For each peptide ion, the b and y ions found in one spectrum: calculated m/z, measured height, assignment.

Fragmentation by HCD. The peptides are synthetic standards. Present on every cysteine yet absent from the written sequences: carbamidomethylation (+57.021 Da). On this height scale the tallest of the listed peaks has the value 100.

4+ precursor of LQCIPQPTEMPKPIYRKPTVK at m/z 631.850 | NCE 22
147.113	1	y1
242.150	44	b2
402.181	18	b3
442.947	1	y11 3+
515.265	12	b4
595.675	8	y15 3+
612.317	1	b5
638.361	1	y16 3+
651.674	1	b16 3+
663.916	3	y11 2+
670.712	100	y17 3+
708.406	19	y18 3+
729.437	2	y12 2+
740.376	3	b6
761.750	54	y19 3+
793.958	2	y13 2+
844.482	1	y14 2+
893.008	18	y15 2+
957.037	1	y16 2+
1005.564	23	y17 2+

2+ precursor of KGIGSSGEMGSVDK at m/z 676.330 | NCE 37
147.113	65	y1
186.124	27	b2
262.140	100	y2
299.208	30	b3
356.229	10	b4
361.208	21	y3
443.261	7	b5
448.240	20	y4
505.262	46	y5
587.315	5	b7
636.302	38	y6
716.357	42	b8
765.345	8	y7
822.366	19	y8
847.398	11	b9
904.419	21	b10
909.398	23	y9
991.451	28	b11
996.430	20	y10
1053.452	66	y11
1090.520	6	b12
1166.536	13	y12
1205.547	13	b13
1223.557	38	y13

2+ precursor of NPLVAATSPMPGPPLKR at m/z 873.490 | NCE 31
175.119	11	y1
212.103	31	b2
303.214	1	y2
325.187	80	b3
424.255	46	b4
495.293	32	b5
566.330	23	b6
610.404	7	y5
626.348	3	y12 2+
661.866	5	y13 2+
667.377	10	b7
711.400	9	y14 2+
754.409	3	b8
764.478	36	y7
767.942	11	y15 2+
816.469	13	y16 2+
895.518	6	y8
982.503	3	b10
992.571	94	y9
1079.603	56	y10
1180.651	63	y11
1233.630	2	b13
1251.688	52	y12
1322.725	100	y13
1421.793	35	y14
1534.877	2	y15

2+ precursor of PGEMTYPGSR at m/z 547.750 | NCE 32
155.081	41	b2
175.119	10	y1
262.151	2	y2
284.124	76	b3
319.172	5	y3
406.192	1	y7 2+
415.165	16	b4
416.225	74	y4
516.212	3	b5
579.289	43	y5
679.276	4	b6
680.336	73	y6
811.377	58	y7
940.419	37	y8
997.441	100	y9

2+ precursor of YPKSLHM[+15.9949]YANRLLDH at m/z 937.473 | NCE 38
156.077	100	y1
261.123	22	b2
271.104	31	y2
384.188	8	y3
389.218	26	b3
476.250	37	b4
589.334	15	b5
726.393	19	b6
838.453	17	y7
1001.516	24	y8

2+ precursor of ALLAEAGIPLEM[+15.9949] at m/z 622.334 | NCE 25
166.053	18	y1
185.128	8	b2
295.096	11	y2
298.213	9	b3
369.250	5	b4
408.180	2	y3
498.292	6	b5
505.233	100	y4
569.329	5	b6
618.317	2	y5
626.351	21	b7
675.338	3	y6
739.435	15	b8
746.375	6	y7
836.488	1	b9
875.418	3	y8
946.455	3	y9
949.572	1	b10
1059.539	1	y10
1078.614	1	b11

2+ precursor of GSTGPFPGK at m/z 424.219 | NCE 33
145.061	5	b2
147.113	12	y1
204.134	13	y2
224.631	1	y4 2+
273.158	19	y5 2+
301.187	100	y3
301.668	4	y6 2+
303.130	1	b4
352.192	1	y7 2+
448.255	12	y4
545.308	16	y5
602.330	26	y6
703.377	7	y7

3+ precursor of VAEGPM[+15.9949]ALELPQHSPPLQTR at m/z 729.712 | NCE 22
171.113	70	b2
175.119	2	y1
276.167	2	y2
300.155	34	b3
356.211	7	y6 2+
357.177	23	b4
468.257	10	y8 2+
580.812	60	y10 2+
601.265	5	b6
614.362	5	y5
637.354	45	y11 2+
672.302	10	b7
695.345	9	b13 2+
701.875	50	y12 2+
711.415	36	y6
738.861	12	b14 2+
758.418	46	y13 2+
785.386	10	b8
787.388	5	b15 2+
793.936	38	y14 2+
798.447	17	y7
867.454	9	y15 2+
914.429	10	b9
915.980	63	y16 2+
935.506	6	y8
944.491	100	y17 2+
1009.012	53	y18 2+
1027.513	9	b10
1044.531	12	y19 2+
1160.617	6	y10

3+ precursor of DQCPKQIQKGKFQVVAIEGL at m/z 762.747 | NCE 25
132.102	36	y1
189.123	63	y2
244.093	19	b2
318.166	43	y3
404.123	17	b3
431.250	12	y4
499.740	6	b8 2+
502.287	10	y5
656.346	7	b11 2+
793.909	11	b13 2+
843.443	25	b14 2+
870.414	8	b7
892.977	46	b15 2+
928.496	100	b16 2+
985.038	91	b17 2+
998.472	6	b8
1049.559	41	b18 2+
1078.070	24	b19 2+

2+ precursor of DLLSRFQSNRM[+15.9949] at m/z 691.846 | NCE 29
166.053	15	y1
229.118	19	b2
342.202	5	b3
523.229	4	y4
585.336	8	b5
609.323	36	b10 2+
634.332	100	y10 2+
732.404	3	b6
798.356	9	y6
860.462	8	b7
947.495	4	b8
1061.537	6	b9

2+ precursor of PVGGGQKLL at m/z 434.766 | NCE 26
132.102	5	y1
197.128	40	b2
245.186	11	y2
254.150	5	b3
311.171	2	b4
312.677	6	b7 2+
368.193	2	b5
369.219	33	b8 2+
373.281	6	y3
386.240	2	y8 2+
496.251	10	b6
501.340	1	y4
558.361	2	y5
615.382	5	y6
624.346	24	b7
672.404	100	y7
737.430	6	b8
771.472	30	y8